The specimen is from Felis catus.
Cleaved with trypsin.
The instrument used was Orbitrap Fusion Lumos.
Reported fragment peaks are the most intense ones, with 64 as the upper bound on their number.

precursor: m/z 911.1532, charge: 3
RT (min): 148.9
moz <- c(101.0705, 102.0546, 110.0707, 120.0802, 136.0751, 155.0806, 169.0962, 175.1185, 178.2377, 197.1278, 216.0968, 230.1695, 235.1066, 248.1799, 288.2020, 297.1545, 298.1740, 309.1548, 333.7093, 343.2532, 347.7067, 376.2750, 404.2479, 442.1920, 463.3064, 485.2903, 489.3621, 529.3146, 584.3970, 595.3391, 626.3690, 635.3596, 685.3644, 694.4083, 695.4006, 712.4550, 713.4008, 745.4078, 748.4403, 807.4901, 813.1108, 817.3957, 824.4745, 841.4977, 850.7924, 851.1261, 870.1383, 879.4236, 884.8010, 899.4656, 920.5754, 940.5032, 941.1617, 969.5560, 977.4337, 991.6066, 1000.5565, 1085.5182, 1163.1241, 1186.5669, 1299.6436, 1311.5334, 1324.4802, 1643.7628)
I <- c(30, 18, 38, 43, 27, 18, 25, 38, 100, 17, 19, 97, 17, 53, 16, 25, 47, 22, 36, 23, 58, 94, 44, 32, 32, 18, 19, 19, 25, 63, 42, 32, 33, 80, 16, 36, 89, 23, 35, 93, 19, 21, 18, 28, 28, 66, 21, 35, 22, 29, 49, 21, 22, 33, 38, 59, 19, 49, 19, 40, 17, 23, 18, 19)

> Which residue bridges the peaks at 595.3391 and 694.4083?
Peak-to-peak difference 99.0692; matches valine (V), residue mass 99.0684.

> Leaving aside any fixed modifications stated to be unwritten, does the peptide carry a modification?
Yes. The peptide carries the following: a TMT 6/10/11-plex tag on the N-terminus.

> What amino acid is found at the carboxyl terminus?
Arginine, R.

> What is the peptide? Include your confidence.
[TMT6plex]-LHDVLIAPGTADLTADVDFSYLR [0.99]

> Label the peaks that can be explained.
110.0707 -> H immonium; 120.0802 -> F immonium; 136.0751 -> Y immonium; 175.1185 -> y1; 230.1695 -> tag ion; 288.2020 -> y2; 298.1740 -> b3^2; 343.2532 -> b1; 347.7067 -> b4^2; 404.2479 -> b5^2; 442.1920 -> PGTAD internal; 595.3391 -> b3; 685.3644 -> y5; 694.4083 -> b4; 807.4901 -> b5; 899.4656 -> y7; 920.5754 -> b6; 991.6066 -> b7; 1085.5182 -> y9; 1186.5669 -> y10; 1299.6436 -> y11

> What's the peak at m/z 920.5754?
You are looking at b6 at m/z 920.5754, which corresponds to the first 6 residues (LHDVLI), charge 1+.

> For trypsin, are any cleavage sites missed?
No missed sites.